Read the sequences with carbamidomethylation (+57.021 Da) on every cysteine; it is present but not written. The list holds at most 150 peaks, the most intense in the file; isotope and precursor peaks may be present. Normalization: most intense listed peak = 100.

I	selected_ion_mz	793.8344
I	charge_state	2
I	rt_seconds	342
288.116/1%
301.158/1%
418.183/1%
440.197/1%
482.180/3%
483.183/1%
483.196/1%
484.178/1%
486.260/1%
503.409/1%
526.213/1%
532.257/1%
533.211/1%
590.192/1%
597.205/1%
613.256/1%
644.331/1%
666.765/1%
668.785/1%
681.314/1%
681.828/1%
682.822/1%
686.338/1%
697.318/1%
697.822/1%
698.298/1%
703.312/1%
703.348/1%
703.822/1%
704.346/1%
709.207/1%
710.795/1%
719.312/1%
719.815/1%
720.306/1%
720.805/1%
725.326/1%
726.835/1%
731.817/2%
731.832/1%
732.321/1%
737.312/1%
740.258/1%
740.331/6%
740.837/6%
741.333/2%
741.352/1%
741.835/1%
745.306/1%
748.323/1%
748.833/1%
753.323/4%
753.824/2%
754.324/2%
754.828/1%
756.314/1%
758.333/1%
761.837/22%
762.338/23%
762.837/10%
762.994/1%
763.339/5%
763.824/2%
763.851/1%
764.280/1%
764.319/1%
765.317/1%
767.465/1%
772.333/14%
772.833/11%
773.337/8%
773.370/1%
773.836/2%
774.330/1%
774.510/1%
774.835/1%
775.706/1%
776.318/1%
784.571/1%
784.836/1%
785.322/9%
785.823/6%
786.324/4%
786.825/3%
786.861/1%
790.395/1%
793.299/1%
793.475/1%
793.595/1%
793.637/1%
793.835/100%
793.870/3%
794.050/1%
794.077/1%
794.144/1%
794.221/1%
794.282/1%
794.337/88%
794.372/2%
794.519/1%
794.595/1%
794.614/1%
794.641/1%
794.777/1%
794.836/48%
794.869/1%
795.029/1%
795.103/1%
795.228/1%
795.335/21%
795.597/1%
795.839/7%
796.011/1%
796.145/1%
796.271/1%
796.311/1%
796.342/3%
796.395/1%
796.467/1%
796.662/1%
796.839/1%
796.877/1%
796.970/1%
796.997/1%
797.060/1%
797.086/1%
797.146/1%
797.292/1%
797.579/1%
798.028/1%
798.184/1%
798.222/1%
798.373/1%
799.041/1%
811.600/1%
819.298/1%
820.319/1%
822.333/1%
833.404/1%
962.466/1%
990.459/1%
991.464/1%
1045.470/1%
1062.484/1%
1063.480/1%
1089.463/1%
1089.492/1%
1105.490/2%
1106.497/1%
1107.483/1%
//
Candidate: RNNFK(+43.01)SAEDCM(+15.99)R
Confidence in the match: very weak, 30%
Also possible: none found
Peak labels:
- 482.180: y3
- 597.205: y4
- 797.292: y6
- 532.257: b4
- 703.348: b5
- 790.395: b6
- 990.459: b8
- 1105.490: b9
- 418.183: y3-CH4SO
- 533.211: y4-CH4SO
- 820.319: y7-CH4SO
- 773.370: b6-NH3
- 962.466: a8
- 761.837: p-CH4SO++
- 784.836: p-H2O++
- 785.322: p-NH3++
- 793.835: p++
- 483.183: y3 isotope
- 704.346: b5 isotope
- 762.338: p-CH4SO++ isotope
- 762.837: p-CH4SO++ 2nd isotope
- 763.339: p-CH4SO++ 3rd isotope
- 785.823: p-NH3++ isotope
- 786.324: p-NH3++ 2nd isotope
- 786.825: p-NH3++ 3rd isotope
- 991.464: b8 isotope
- 1106.497: b9 isotope

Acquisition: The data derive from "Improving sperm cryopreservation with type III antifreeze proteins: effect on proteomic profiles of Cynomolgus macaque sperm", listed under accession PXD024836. enzyme=trypsin. Mass spectrometer: timsTOF Pro.